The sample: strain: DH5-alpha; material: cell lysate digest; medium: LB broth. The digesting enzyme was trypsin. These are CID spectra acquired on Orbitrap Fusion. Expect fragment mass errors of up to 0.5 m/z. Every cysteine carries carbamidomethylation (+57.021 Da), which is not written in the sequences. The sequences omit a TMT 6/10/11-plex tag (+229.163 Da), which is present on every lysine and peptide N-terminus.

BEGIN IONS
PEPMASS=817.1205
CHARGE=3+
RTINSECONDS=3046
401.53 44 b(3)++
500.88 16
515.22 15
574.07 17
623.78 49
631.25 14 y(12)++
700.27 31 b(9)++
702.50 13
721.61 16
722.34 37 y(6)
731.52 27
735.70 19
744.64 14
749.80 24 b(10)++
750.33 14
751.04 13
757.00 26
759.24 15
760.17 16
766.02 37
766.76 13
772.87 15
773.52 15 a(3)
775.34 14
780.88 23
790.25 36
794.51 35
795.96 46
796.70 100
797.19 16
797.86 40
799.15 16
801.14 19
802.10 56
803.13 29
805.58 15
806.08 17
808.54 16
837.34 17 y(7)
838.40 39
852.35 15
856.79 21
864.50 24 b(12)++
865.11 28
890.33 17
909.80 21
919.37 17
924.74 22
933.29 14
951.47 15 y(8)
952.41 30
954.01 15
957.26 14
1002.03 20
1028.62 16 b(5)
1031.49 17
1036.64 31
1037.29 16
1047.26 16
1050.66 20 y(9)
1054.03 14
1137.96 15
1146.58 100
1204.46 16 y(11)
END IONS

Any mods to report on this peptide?
None.

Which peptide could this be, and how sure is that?
#1 KVDNLCGPGVNDVSFTLR, 99%

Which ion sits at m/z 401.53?
The signal at m/z 401.53 corresponds to b(3)++, namely the first 3 residues (KVD), charge 2+.

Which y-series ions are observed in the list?
y6, y7, y8, y9, y11 and y12.

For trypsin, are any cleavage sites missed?
Missed after K1; count 1.

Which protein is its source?
Ribose import ATP-binding protein RbsA 1 (rbsA1, Q8XAW7), residues 259 to 276.